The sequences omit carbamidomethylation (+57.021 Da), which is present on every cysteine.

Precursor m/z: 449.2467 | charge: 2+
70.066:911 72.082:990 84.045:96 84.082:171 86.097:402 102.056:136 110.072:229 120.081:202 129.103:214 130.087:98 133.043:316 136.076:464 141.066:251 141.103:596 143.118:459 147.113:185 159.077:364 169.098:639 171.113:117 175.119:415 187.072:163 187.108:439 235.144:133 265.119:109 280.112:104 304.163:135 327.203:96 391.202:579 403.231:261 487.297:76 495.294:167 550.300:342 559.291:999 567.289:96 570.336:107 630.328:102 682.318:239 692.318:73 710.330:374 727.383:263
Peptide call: GLPAPAPM[Oxidation]K
Conf.: near certain, 99%
Modifications: oxidation on M8; Mass error: -0.1 ppm; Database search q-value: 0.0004; From protein: Small ribosomal subunit protein bS16 (rpsP, A0ABY3YXC1); Observed mass: 896.479 Da; Order taken from the database: G1-L2, P5-A6, P7-M8
Assignments: y1 at 147.113, y3 at 391.202, y5 at 559.291, y6 at 630.328, y7 at 727.383, b2 at 171.113, y1-H2O at 129.103, y1-NH3 at 130.087, y3-CH4SO at 327.203, y5-CH4SO at 495.294, a2 at 143.118, imm(P) at 70.066, imm(K-NH3) at 84.082, imm(L/I) at 86.097

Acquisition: The sample was sourced from Streptomyces rimosus subsp. rimosus. Conditions of this sample: material: cells. The proteins had been digested by trypsin. MS used: Q Exactive HF. Where isotope peaks gave a fragment's charge, it was converted to its singly charged m/z.